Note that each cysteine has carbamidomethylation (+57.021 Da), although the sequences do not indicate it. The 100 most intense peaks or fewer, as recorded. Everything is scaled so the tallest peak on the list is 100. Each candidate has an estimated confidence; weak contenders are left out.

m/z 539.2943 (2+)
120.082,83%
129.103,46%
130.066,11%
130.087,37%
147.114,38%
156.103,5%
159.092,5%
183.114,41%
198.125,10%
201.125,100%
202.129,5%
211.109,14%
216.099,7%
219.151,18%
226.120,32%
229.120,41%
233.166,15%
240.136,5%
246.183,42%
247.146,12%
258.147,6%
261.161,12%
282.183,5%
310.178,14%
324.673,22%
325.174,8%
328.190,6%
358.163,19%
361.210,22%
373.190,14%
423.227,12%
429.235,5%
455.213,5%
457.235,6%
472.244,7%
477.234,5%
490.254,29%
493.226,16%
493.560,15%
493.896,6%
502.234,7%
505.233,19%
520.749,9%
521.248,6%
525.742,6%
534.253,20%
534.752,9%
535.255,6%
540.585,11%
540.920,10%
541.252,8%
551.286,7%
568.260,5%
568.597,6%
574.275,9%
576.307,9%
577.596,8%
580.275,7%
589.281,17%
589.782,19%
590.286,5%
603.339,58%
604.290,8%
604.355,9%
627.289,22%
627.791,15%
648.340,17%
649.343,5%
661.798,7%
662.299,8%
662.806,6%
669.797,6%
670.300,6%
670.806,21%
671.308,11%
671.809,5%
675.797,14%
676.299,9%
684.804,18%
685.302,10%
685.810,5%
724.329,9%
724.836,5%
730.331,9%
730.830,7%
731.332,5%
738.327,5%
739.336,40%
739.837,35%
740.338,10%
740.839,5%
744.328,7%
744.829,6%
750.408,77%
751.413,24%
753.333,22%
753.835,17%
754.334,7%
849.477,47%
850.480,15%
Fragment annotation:
147.114	y1 +K
246.183	y2 +V
361.210	y3 +D
490.254	y4 +E
603.339	y5 +L
750.408	y6 +F
849.477	y7 +V
229.120	b2 +EV
328.190	b3 +V
129.103	y1-H2O
130.087	y1-NH3
472.244	y4-H2O
211.109	b2-H2O
310.178	b3-H2O
201.125	a2
219.151	internal-VF-CO
233.166	internal-FL-CO
247.146	internal-VF
261.161	internal-FL
358.163	internal-LED
457.235	internal-LEDV
505.233	internal-FLED
120.082	immonium F
202.129	a2 isotope
751.413	y6 isotope
850.480	y7 isotope
Top candidate: EVVFLEDVK (very high, 99%)
Modifications: none | Calculated monoisotopic mass: 1076.5754 Da | Cleavages seen: 7 of 8 | Measured neutral mass: 1076.574 Da

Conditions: Species of origin: Trichoplusia ni. Sample details: strain: High Five cells; material: purified recombinant human UBR4/KCMF1/CALM1 complex with copurified insect proteins; extract: HisTrap affinity and size-exclusion purification. Protease used: trypsin. Acquired on Orbitrap Exploris 480 with HCD.